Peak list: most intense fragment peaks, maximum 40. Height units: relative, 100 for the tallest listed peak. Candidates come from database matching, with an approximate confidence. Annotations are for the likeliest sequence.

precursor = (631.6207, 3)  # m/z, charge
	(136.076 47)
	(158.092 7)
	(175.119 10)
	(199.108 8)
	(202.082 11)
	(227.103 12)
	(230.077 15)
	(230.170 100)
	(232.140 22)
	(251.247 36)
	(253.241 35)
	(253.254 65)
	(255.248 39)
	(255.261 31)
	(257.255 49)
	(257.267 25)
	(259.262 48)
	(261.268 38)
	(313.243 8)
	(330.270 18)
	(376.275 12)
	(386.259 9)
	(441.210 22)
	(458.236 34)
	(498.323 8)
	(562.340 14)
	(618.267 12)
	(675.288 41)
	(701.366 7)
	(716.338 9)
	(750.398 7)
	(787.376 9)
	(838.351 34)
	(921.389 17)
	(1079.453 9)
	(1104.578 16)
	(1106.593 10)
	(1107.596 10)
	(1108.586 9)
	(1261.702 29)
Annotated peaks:
y1	175.12
y2	232.14
y4	458.24
y5	618.27
y6	675.29
y7	838.35
b2	230.08
b4	750.40
y1-NH3	158.09
y4-NH3	441.21
y8-CH4SO	921.39
y10-CH4SO	1079.45
a2	202.08
Y immonium	136.08
intact tag	230.17
Candidate: NDYK(tmt)GTM(ox)YGC(cam)PEGR
ID confidence: firm, 99%
Modified residues: a TMT 6/10/11-plex tag on K4, oxidation on M7 and carbamidomethylation on C10 | Error: +0.4 ppm | Share of listed intensity explained: 41% | Backbone bonds with an ion: 8 of 13 | Protein match: Uncharacterized protein (MGAL_10B015329, A0A8B6FEK6) | Organism: Mytilus galloprovincialis | Measured neutral mass: 1891.840 Da | Order not shown by the fragments: N1-D2, Y3-K4, G5-M7, P11-E12

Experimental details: The material is from Mytilus galloprovincialis. Recorded for this sample: material: oocytes; multiplexed conditions: seawater control, DMSO 1.5 M, ethylene glycol 1.5 M, each cryoprotectant with flash freezing or monitored slow freezing; fraction: 2. Digest: trypsin. The mass spectrometer was LTQ Orbitrap Elite.